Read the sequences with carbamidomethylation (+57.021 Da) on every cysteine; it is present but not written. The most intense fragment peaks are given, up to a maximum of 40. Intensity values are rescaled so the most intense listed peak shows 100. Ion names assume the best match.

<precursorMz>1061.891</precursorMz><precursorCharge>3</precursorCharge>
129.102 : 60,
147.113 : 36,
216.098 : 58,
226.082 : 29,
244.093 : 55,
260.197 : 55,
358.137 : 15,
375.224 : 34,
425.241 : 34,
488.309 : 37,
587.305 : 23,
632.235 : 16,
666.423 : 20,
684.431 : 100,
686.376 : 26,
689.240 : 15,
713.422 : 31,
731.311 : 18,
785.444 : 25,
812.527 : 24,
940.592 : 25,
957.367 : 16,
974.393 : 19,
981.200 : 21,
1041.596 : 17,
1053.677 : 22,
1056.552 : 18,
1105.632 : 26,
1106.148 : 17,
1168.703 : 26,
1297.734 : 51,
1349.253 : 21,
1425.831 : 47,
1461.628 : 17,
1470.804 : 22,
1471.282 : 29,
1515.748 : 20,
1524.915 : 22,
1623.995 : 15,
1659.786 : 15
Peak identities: 129.10 is y1-H2O; 147.11 is y1; 216.10 is a2; 226.08 is b2-H2O; 244.09 is b2; 260.20 is y2; 358.14 is b4; 375.22 is y3; 425.24 is internal PVLD; 488.31 is y4; 666.42 is y6-H2O; 684.43 is y6; 689.24 is b7; 713.42 is y12^2; 731.31 is b13^2; 812.53 is y7; 940.59 is y8; 957.37 is b9-NH3; 974.39 is b9; 1041.60 is y18^2; 1053.68 is y9; 1105.63 is y19^2; 1168.70 is y10; 1297.73 is y11; 1349.25 is y23^2; 1425.83 is y12; 1461.63 is b13; 1470.80 is y26^2; 1524.92 is y13; 1624.00 is y14
Candidates:
1. NEGGESDWVKTEEVVVKEDLQKPVLDLK, almost certain, 99%
Modifications: none | Chemical formula: C140H227N35O49 | Matched intensity: 82% | Cleavages seen: 20 of 27 | Organism: Homo sapiens | Measured neutral mass: 3182.651 Da

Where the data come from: organism=Homo sapiens. Proteolytic enzyme: trypsin. Fragmentation mode: HCD.